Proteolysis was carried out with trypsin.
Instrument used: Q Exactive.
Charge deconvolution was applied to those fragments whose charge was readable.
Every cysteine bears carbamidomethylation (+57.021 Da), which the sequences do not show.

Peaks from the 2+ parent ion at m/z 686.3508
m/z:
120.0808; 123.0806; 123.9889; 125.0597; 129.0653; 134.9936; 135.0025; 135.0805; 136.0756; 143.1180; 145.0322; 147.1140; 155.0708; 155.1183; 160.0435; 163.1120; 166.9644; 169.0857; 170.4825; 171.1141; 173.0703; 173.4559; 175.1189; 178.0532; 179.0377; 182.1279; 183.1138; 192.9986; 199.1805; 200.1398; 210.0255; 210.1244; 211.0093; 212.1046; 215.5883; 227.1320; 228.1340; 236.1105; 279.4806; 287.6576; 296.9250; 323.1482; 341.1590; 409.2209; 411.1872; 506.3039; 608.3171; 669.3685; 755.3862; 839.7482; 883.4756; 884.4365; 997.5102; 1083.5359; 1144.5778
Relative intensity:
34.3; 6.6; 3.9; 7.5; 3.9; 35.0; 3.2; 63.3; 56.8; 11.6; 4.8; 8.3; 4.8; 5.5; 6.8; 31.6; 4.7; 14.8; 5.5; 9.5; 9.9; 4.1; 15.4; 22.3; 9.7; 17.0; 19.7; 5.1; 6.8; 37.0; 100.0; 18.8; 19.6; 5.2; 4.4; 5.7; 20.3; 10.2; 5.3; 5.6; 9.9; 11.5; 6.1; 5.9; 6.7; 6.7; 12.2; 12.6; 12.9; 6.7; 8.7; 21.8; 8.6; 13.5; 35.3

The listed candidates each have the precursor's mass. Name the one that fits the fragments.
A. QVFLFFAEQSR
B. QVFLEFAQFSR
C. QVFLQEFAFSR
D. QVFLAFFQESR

Pick B, QVFLEFAQFSR.

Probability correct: 0.90
Peak assignments: a2 (200.1398) | y9 (1144.5778) | imm(F) (120.0808) | y7 (884.4365) | b2 (228.1340) | b2-H2O (210.1244) | y1 (175.1189) | y6 (755.3862) | y5 (608.3171) | y8 (997.5102) | y3 (409.2209)